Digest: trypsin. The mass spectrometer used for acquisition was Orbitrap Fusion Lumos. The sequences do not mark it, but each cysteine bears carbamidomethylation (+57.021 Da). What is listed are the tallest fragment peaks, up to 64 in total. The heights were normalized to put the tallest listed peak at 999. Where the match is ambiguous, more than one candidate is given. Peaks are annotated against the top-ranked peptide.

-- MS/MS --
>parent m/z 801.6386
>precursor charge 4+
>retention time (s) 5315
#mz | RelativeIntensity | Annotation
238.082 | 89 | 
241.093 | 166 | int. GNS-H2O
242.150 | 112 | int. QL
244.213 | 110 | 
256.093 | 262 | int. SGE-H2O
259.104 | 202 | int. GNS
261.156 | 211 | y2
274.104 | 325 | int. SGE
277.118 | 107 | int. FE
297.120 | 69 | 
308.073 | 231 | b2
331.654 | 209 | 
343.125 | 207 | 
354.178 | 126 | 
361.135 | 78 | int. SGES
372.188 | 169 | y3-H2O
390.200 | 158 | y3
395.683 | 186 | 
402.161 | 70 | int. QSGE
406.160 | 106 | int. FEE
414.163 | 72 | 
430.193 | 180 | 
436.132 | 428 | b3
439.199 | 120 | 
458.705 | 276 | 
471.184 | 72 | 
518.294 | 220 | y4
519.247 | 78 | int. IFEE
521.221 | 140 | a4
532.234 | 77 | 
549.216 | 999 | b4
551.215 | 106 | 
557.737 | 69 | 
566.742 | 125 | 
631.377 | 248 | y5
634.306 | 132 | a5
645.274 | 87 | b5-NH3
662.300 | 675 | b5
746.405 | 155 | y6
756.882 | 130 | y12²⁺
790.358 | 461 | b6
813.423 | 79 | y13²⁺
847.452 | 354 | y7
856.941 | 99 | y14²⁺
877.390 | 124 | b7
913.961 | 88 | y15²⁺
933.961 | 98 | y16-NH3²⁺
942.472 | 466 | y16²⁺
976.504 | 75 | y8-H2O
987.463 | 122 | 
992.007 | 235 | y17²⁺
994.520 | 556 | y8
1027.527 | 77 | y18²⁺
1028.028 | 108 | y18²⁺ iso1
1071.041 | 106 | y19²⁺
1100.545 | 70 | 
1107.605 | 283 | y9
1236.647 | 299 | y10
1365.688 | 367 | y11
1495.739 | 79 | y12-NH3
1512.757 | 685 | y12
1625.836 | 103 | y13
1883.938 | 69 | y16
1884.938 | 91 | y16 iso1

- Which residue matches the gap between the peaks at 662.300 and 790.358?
  The step is 128.058; glutamine (Q) has residue mass 128.059 and matches it.

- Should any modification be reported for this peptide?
  Yes, it has oxidation on M2.

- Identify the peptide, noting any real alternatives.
  CM(+15.99)QLLQSGESAVGNSIFEEIFTDLKENK
ID confidence: 0.99
Close rivals: -

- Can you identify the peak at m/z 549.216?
  That's b4 at m/z 549.216, in other words the first 4 residues (CMQL), charge 1+.

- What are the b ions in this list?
  b2, b3, b4, b5, b6 and b7.

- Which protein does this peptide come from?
  Glycosyltransferase, putative (EHI_085980, C4M353), residues 783 to 810.

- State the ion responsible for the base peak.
  Peak at m/z 549.216, assigned b4: the first 4 residues (CMQL), charge 1+.